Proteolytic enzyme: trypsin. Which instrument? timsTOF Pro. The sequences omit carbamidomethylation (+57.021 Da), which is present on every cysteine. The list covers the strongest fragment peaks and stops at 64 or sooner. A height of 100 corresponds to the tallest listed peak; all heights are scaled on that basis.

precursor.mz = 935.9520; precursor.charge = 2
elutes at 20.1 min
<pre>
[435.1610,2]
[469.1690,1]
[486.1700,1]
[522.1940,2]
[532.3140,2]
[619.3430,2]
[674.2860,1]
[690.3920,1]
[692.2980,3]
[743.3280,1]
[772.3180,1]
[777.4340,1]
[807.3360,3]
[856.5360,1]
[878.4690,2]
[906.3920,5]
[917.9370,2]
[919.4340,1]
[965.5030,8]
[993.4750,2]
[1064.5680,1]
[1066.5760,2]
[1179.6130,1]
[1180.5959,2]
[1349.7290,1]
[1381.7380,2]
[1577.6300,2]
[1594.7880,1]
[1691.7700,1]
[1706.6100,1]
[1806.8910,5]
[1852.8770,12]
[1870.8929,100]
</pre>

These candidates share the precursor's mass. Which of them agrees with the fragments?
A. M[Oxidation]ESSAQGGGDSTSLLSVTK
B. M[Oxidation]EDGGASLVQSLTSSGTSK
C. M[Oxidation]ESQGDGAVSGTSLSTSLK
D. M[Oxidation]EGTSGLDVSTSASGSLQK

D - M[Oxidation]EGTSGLDVSTSASGSLQK. b and y ion matches: 2 for A, 1 for B, 1 for C and 10 for D.

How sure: confident, 99%
Assignments: 435.1610: b4, 522.1940: b5, 532.3140: y5, 619.3430: y6, 674.2860: b7-18, 690.3920: y7, 692.2980: b7, 743.3280: b8-64, 807.3360: b8, 878.4690: y9, 906.3920: b9, 965.5030: y10, 1064.5680: y11, 1179.6130: y12, 1349.7290: y14, 1594.7880: y17, 1870.8929: parent